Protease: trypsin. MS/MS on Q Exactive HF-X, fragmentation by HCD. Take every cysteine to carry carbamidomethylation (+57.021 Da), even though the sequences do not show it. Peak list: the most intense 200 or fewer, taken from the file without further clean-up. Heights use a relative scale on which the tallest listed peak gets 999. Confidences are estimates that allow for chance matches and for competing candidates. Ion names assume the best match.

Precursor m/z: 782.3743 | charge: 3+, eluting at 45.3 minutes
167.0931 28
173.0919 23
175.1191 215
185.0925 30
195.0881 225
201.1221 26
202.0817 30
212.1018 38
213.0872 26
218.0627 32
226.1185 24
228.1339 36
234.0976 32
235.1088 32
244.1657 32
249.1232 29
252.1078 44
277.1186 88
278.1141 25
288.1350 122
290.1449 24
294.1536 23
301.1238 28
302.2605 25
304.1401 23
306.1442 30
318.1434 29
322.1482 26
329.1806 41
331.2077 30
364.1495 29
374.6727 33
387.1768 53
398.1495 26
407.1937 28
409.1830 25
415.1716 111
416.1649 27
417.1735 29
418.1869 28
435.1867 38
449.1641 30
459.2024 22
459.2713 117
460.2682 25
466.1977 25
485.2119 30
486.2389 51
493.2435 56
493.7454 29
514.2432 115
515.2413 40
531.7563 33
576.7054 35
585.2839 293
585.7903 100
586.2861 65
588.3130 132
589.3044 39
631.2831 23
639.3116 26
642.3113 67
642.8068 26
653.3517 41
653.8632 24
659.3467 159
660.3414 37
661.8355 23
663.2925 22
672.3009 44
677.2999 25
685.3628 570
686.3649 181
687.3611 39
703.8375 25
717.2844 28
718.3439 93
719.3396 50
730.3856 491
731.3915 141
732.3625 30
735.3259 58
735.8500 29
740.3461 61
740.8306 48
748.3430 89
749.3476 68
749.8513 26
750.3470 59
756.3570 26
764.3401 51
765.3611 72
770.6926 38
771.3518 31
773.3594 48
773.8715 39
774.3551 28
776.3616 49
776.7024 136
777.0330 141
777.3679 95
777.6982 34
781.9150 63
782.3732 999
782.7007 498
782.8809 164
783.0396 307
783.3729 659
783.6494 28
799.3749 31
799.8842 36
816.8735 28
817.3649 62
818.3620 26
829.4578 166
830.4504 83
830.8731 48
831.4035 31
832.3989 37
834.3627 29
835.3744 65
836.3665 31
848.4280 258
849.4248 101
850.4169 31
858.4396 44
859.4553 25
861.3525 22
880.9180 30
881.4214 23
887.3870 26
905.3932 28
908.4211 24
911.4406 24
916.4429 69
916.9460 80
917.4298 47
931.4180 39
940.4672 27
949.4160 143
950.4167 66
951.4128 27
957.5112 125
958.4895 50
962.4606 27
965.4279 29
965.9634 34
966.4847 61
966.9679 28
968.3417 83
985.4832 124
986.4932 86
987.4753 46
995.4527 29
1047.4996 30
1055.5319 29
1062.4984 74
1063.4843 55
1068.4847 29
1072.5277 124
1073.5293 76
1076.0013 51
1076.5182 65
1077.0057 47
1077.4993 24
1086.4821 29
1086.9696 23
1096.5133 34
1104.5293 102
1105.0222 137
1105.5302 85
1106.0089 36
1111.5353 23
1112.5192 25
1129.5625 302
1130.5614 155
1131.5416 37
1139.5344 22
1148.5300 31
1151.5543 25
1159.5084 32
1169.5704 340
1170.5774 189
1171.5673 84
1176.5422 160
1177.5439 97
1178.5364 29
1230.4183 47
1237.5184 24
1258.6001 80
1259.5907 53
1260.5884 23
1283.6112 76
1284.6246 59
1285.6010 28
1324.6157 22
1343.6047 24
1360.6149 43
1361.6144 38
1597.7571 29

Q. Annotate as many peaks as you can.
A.
- 782.3732: parent(3+)
- 783.3729: parent(3+) 3rd isotope
- 685.3628: y6
- 782.7007: parent(3+) isotope
- 1169.5704: y10
- 783.0396: parent(3+) 2nd isotope
- 585.2839: b6
- 848.4280: y7
- 195.0881: b2
- 175.1191: y1
- 1170.5774: y10 isotope
- 686.3649: y6 isotope
- 1176.5422: b11
- 949.4160: b9
- 777.0330: parent-NH3(3+) isotope
- 1105.0222: y20(2+) isotope
- 776.7024: parent-NH3(3+)
- 588.3130: y5
- 1072.5277: y9
- 985.4832: y8
- 514.2432: b5
- 415.1716: b4
- 1104.5293: y20(2+)
- 849.4248: y7 isotope
- 1177.5439: b11 isotope
- 777.3679: parent-NH3(3+) 2nd isotope
- 748.3430: b7
- 986.4932: y8 isotope
- 1105.5302: y20(2+) 2nd isotope
- 916.9460: y16(2+) isotope
- 1073.5293: y9 isotope
- 1283.6112: y11
- 1062.4984: b10
- 916.4429: y16(2+)
- 749.3476: b7 isotope
- 642.3113: y11(2+)
- 950.4167: b9 isotope
- 835.3744: b8
- 586.2861: b6 isotope
- 817.3649: b8-H2O
- 740.3461: b14-H2O(2+)
- 1284.6246: y11 isotope
- 750.3470: b7 2nd isotope
- 493.2435: y8(2+)
- 387.1768: a4
- 1076.0013: y19(2+)
- 776.3616: parent-H2O(3+)
- 740.8306: b14-NH3(2+)
- 830.8731: b15(2+)
- 252.1078: b3
- 672.3009: b13-NH3(2+)
- 1360.6149: b13
- 931.4180: b9-H2O
- 1361.6144: b13 isotope
- 212.1018: int. NP
- 228.1339: int. NL
- 777.6982: parent-NH3(3+) 3rd isotope
- 965.9634: y17(2+)
- 531.7563: b10(2+)
- 374.6727: b7(2+)
- 1159.5084: b11-NH3
- 234.0976: b3-H2O
- 235.1088: int. AY
- 799.3749: y14(2+)
- 831.4035: y7-NH3
- 185.0925: int. PS
- 202.0817: int. SN
- 880.9180: y15(2+)
- 485.2119: int. PSHY
- 1047.4996: y18(2+)
- 1597.7571: y14
- 493.7454: y8(2+) isotope
- 167.0931: a2
- 418.1869: b8(2+)
- 951.4128: b9 2nd isotope
- 322.1482: int. PSH
- 818.3620: b8-H2O isotope
- 409.1830: b8-H2O(2+)
- 466.1977: b9-H2O(2+)
- 278.1141: int. GGY
- 1151.5543: y10-H2O
- 1343.6047: b13-NH3
- 290.1449: y2
- 881.4214: y15(2+) isotope
- 304.1401: int. PSH-H2O

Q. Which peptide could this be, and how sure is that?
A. HGGYVAYSNLNPSHYPAQVDR [very strong, 99%]